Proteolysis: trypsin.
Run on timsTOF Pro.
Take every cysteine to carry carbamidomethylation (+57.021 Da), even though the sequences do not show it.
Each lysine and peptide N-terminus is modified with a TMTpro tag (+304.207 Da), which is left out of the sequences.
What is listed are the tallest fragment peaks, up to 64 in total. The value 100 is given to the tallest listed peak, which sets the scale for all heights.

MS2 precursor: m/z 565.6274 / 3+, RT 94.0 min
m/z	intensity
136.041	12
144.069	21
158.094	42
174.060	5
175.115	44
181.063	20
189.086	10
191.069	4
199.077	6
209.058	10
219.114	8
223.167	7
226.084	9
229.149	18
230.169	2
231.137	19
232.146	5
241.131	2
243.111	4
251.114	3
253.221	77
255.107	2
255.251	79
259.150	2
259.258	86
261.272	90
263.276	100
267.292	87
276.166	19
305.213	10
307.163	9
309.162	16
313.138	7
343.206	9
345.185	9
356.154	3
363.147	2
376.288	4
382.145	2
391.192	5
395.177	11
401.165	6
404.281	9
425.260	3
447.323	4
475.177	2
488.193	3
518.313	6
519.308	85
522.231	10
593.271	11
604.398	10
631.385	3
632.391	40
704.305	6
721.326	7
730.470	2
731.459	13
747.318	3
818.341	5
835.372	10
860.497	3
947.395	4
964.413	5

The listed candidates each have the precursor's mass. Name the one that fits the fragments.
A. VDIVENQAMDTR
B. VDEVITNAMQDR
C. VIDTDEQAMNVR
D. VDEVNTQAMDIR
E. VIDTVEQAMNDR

Final answer: A, VDIVENQAMDTR.

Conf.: confident
Annotation:
519.308	b2
158.094	y1-NH3
632.391	b3
276.166	y2
731.459	b4
593.271	y5
522.231	y4
604.398	a3
835.372	y7
305.213	cleaved tag
404.281	b1
721.326	y6
704.305	y6-NH3
964.413	y8
391.192	y3
818.341	y7-NH3
376.288	a1
860.497	b5